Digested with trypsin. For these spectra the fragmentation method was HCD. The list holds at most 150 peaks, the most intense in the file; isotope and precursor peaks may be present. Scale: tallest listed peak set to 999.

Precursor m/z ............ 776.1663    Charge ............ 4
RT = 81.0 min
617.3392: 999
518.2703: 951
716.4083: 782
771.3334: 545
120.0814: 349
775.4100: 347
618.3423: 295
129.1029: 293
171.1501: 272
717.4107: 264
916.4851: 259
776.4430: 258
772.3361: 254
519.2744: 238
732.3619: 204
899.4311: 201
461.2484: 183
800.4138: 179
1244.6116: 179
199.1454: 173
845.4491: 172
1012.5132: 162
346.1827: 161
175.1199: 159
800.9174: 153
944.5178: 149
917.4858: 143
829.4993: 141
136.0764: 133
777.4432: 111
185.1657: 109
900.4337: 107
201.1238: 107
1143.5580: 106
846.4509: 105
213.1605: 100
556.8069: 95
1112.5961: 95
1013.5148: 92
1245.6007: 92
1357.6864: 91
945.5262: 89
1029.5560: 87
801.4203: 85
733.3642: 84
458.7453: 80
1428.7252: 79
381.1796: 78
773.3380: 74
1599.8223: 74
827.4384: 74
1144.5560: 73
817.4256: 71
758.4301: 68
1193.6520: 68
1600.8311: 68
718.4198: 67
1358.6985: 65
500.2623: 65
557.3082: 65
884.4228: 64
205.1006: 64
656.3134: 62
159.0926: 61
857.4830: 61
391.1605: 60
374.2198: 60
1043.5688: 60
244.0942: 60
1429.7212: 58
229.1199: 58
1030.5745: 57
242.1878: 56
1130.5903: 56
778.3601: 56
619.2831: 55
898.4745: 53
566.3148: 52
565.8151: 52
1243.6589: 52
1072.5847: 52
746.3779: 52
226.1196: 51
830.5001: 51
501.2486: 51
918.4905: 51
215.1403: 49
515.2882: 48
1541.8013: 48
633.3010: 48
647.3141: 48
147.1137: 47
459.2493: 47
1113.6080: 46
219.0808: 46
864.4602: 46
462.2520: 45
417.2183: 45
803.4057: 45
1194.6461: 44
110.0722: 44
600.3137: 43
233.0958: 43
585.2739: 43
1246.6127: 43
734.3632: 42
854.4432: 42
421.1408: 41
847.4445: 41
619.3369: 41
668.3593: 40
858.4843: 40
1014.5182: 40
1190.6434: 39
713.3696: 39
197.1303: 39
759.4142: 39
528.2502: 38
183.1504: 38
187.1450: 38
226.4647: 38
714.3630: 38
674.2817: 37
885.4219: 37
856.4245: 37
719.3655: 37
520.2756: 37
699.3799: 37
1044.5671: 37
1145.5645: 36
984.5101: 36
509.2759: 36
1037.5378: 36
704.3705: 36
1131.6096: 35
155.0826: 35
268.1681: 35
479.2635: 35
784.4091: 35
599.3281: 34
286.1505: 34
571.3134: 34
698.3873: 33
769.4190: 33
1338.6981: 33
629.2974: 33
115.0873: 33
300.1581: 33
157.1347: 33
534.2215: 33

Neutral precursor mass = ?
From (m/z − 1.00728) × 4 we get 3100.636 Da.

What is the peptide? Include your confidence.
VVM(ox)ASDLLALTMLKPPGEFGADIVVGSAQR
Probability: 99%
Next best: none

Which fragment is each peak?
Imm-F = 120.08, internal-PG = 155.08, a2 = 171.15, y1 = 175.12, internal-IV-28 = 185.17, internal-LT-28 = 187.15, internal-LT-18 = 197.13, b2 = 199.15, internal-DL-28 = 201.12, internal-TM-28 = 205.10, internal-IV = 213.16, internal-LT = 215.14, internal-M(ox)A = 219.08, internal-DL = 229.12, internal-TM = 233.10, internal-LK = 242.19, internal-GAD = 244.09, y2-17 = 286.15, internal-ADI = 300.16, b3 = 346.18, y3 = 374.22, internal-PPGE = 381.18, internal-GEFG = 391.16, b4 = 417.22, internal-M(ox)ASD = 421.14, y4 = 461.25, y4 isotope = 462.25, y5-18 = 500.26, y5-17 = 501.25, y5 = 518.27, y5 isotope = 519.27, y5 2nd isotope = 520.28, internal-PPGEF = 528.25, internal-PPGEFG = 585.27, y6-18 = 599.33, y6-17 = 600.31, y6 = 617.34, y6 isotope = 618.34, b6 = 619.28, y7-17 = 699.38, a7 = 704.37, y7 = 716.41, y7 isotope = 717.41, y7 2nd isotope = 718.42, b7 = 732.36, b7 isotope = 733.36, b7 2nd isotope = 734.36, y16^2 = 800.41, y16^2 isotope = 800.92, y16^2 2nd isotope = 801.42, b8-18 = 827.44, y8 = 829.50, y8 isotope = 830.50, b8 = 845.45, b8 isotope = 846.45, y17^2 = 864.46, b9-18 = 898.47, b9 = 916.49, b9 isotope = 917.49, b9 2nd isotope = 918.49, y9 = 944.52, y9 isotope = 945.53, y11 = 1072.58, b11-18 = 1112.60, b11-18 isotope = 1113.61, b12-18 = 1243.66, y16 = 1599.82, y16 isotope = 1600.83

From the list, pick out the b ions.
b2, b3, b4, b6, b7, b8 and b9.

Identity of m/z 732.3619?
Peak at m/z 732.3619, assigned b7: the first 7 residues (VVMASDL), charge 1+.

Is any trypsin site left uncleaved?
It has none.

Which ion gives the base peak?
Ion: y6. m/z: 617.3392. Corresponds to the last 6 residues (VGSAQR), charge 1+.